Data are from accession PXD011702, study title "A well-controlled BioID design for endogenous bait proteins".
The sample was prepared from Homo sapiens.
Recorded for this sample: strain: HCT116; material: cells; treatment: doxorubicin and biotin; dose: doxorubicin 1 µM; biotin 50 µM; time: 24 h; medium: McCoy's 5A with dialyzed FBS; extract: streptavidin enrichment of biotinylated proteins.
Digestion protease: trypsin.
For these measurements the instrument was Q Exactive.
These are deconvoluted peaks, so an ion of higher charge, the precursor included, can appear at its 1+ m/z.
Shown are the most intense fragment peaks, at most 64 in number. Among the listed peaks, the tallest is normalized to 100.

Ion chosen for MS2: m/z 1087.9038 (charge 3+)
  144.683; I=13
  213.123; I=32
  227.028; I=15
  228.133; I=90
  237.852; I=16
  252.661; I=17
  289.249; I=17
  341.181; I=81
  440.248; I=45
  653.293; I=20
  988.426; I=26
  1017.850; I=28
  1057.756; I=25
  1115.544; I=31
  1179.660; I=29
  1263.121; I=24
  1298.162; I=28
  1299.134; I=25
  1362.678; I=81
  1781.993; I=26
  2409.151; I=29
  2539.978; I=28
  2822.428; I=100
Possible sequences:
1) [+42.0106]-AVQVVQAVQAVHLESDAFLVCLNHALSTEK: 0.60
2) something else: 0.40
Fragment ions: 2822.428 y26 | 341.181 b3 | 440.248 b4 | 213.123 b2 | 1115.544 y10 | 1298.162 y24 2+